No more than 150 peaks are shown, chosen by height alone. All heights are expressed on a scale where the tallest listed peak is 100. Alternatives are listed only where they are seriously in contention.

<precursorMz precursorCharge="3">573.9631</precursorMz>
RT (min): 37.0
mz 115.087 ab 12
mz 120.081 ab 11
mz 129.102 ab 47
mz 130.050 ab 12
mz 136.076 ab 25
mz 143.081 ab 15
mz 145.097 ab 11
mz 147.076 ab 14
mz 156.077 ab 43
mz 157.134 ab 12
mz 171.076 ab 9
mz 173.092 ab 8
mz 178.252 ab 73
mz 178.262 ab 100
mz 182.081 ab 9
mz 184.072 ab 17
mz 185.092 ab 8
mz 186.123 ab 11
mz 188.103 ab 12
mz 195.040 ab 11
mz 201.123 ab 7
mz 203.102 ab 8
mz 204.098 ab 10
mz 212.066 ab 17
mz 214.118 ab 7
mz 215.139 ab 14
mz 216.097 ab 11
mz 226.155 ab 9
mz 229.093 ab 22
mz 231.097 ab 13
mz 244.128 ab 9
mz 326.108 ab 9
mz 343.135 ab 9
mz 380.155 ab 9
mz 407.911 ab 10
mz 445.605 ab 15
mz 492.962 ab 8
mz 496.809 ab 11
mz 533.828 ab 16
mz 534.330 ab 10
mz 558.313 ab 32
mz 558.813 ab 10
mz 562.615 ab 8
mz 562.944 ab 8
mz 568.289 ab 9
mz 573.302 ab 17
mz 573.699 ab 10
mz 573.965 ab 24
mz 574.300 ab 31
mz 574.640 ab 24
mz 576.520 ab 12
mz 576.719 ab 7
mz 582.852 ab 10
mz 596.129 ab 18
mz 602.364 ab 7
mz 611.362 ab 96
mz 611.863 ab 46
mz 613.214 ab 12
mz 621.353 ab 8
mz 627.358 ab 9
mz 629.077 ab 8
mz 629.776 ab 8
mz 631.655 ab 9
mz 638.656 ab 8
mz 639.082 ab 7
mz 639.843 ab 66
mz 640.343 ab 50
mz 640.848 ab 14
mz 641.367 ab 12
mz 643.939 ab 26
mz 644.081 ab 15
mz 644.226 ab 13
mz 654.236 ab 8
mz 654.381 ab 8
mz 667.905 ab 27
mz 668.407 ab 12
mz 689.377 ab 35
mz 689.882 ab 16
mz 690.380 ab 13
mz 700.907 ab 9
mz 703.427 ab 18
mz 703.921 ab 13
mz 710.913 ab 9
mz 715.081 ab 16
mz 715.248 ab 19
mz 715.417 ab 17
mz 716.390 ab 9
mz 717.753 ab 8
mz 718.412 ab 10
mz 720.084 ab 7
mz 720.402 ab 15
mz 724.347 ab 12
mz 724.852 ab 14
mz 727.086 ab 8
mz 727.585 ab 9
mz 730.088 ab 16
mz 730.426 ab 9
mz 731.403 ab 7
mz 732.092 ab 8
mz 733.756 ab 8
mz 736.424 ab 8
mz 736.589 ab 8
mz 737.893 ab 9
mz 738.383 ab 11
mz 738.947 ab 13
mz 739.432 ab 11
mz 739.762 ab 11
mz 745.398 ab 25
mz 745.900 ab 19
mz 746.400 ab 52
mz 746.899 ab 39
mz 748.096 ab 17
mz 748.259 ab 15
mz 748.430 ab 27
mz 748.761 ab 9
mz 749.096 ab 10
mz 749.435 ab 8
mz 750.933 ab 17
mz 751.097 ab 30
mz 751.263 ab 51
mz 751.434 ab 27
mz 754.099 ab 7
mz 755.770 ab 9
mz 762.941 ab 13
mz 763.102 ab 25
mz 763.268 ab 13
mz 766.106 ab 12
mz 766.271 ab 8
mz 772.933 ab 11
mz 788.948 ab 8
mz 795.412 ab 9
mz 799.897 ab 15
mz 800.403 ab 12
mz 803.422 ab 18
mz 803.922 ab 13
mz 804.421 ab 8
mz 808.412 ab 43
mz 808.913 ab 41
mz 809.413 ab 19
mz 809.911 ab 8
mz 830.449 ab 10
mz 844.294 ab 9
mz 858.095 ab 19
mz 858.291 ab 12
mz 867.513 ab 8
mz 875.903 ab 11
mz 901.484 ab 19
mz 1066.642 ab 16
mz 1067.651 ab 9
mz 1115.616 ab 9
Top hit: NNNVYTIAKRNVEGQ (firm)
Mods: none
Precursor error: -1.5 ppm
Share of listed intensity explained: 24%
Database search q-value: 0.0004
Protein match: AP-2 complex subunit beta (AP2B1, P63010)
Position in protein: 870-884
Taxon: Homo sapiens
Residues the ladder does not order: T6-I7, K9-E13
What each peak is: 639.843 -> y11++; 746.400 -> y13++; 640.343 -> y11++ 13C; 746.899 -> y13++ 13C; 689.377 -> y12++; 558.313 -> y10++; 574.300 -> prec+++ 13C; 136.076 -> imm. Y; 573.965 -> prec+++; 574.640 -> prec+++ 13C2; 229.093 -> b2; 901.484 -> y8; 803.422 -> y14++; 212.066 -> b2-NH3; 689.882 -> y12++ 13C; 640.848 -> y11++ 13C2; 147.076 -> y1; 803.922 -> y14++ 13C; 690.380 -> y12++ 13C2; 130.050 -> y1-NH3; 558.813 -> y10++ 13C; 204.098 -> y2; 830.449 -> y7; 568.289 -> prec-NH3+++; 343.135 -> b3; 326.108 -> b3-NH3; 1115.616 -> y10; 804.421 -> y14++ 13C2

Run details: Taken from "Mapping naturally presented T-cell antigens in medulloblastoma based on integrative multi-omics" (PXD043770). The sample was taken from Homo sapiens. Undigested sample; no protease applied. Note that the data were acquired on Orbitrap Fusion Lumos with HCD fragmentation.